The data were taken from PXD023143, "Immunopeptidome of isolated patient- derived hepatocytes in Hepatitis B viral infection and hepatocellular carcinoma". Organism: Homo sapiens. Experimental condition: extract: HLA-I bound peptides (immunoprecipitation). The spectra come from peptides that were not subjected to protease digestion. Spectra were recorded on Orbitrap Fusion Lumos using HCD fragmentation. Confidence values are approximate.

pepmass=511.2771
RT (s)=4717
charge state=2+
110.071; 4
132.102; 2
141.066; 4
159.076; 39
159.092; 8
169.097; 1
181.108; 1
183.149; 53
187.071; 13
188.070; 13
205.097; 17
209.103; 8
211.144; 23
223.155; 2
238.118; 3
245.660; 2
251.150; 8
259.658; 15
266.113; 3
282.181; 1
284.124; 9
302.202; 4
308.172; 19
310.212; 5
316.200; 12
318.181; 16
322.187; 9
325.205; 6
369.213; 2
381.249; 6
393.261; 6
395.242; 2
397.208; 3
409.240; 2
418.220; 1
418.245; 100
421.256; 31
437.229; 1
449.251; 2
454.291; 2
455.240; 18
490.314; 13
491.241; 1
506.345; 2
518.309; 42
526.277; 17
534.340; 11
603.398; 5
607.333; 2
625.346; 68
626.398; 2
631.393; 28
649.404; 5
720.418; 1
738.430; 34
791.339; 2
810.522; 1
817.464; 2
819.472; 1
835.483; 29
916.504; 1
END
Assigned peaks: y1 +W at 205.097; y2 +L at 318.181; y3 +H at 455.240; y4 +A at 526.277; y5 +V at 625.346; y6 +I at 738.430; y7 +P at 835.483; y7++ at 418.245; b2 +DA at 187.071; b3 +P at 284.124; b4 +I at 397.208; b8 at 817.464; y3-H2O at 437.229; b3-H2O at 266.113; a2 at 159.076; a4 at 369.213; int(AP) at 169.097; int(AH-CO) at 181.108; int(PI-CO) at 183.149; int(AH) at 209.103; int(PI) at 211.144; int(HL-CO) at 223.155; int(HL) at 251.150; int(API) at 282.181; int(VAH) at 308.172; int(PIV) at 310.212; int(AHL) at 322.187; int(APIV) at 381.249; int(IVAH) at 421.256; int(PIVAH) at 518.309; int(PIVAHL) at 631.393; immonium H at 110.071; immonium W at 159.092
Peptide matches: {"DAPIVAHLW": "very high"}
Modifications: none; Elemental formula: C49H72N12O12; Share of listed intensity explained: 83%; Backbone bonds with an ion: 7 of 8; Precursor neutral mass: 1020.540 Da